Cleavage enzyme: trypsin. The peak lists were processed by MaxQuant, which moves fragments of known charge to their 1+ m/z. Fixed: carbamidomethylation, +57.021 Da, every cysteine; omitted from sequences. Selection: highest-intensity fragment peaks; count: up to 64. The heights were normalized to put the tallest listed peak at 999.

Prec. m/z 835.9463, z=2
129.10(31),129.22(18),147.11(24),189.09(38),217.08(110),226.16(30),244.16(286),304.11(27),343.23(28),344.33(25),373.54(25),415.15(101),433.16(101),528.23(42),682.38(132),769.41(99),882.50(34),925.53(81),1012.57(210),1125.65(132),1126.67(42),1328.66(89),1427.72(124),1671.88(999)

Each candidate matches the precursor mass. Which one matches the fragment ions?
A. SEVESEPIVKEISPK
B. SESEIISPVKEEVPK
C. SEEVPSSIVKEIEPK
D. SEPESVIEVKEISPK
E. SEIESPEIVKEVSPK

SESEIISPVKEEVPK, listed as B. How many b and y ions does each candidate match? 4 for A, 10 for B, 4 for C, 4 for D and 5 for E.

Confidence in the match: very strong, 99%
Annotated peaks: y1 = 147.11, y2 = 244.16, y8 = 925.53, y9 = 1012.57, y10 = 1125.65, b2 = 217.08, b3 = 304.11, b4 = 433.16, b12 = 1328.66, b13 = 1427.72, y1-H2O = 129.10, y2-H2O = 226.16, b4-H2O = 415.15, b5-H2O = 528.23, a2 = 189.09, internal PVKEEV = 682.38